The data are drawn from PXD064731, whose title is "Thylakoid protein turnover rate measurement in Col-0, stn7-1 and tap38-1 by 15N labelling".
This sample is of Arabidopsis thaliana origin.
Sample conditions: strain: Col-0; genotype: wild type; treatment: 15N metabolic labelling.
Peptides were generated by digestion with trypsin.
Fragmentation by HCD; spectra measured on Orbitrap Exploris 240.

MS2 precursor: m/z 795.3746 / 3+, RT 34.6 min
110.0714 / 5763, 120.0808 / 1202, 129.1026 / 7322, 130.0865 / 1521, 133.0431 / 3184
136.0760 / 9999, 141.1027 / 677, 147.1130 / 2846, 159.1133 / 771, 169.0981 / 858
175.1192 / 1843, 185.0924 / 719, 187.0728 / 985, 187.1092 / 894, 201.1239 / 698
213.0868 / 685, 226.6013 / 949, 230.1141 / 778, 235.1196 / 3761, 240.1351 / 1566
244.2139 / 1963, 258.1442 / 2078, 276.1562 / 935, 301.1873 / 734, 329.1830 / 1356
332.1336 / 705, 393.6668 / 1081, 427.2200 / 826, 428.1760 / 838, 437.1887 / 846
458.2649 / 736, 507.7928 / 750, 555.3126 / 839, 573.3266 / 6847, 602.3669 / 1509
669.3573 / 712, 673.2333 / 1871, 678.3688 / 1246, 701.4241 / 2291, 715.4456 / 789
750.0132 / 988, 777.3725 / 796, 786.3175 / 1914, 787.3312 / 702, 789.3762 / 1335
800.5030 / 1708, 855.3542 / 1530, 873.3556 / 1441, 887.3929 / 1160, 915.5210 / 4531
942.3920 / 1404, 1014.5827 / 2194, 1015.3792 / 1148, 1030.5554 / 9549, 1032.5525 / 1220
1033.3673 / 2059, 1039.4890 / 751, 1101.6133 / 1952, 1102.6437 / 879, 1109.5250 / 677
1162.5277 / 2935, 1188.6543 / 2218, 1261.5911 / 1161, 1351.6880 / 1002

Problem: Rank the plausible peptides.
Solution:
- HPDYC[Carbamidomethyl]ISC[Carbamidomethyl]YSSVDVKPSIEK 99%

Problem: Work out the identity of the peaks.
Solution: imm. Y = 136.0760, y1-H2O = 129.1026, y5 = 573.3266, imm. H = 110.0714, y8 = 915.5210, b2 = 235.1196, imm. C(cam) = 133.0431, y1 = 147.1130, y6 = 701.4241, y11 = 1188.6543, y9 = 1014.5827, y2-H2O = 258.1442, b8 = 1033.3673, y10 = 1101.6133, b6 = 786.3175, b5 = 673.2333, y7 = 800.5030, b7-H2O = 855.3542, y1-NH3 = 130.0865, b7 = 873.3556, p-H2O^3+ = 789.3762, b8-H2O = 1015.3792, b6^2+ = 393.6668, y12 = 1351.6880, y2 = 276.1562, int(SV) = 187.1092, int(SV-H2O) = 169.0981, b7^2+ = 437.1887, y5-H2O = 555.3126, b7-H2O^2+ = 428.1760, int(PSIE) = 427.2200, int(SV-CO) = 159.1133, y9^2+ = 507.7928, y8^2+ = 458.2649, int(PS) = 185.0924, b3-H2O = 332.1336, int(IS) = 201.1239, int(PD) = 213.0868

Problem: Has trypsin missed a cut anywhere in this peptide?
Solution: None were missed.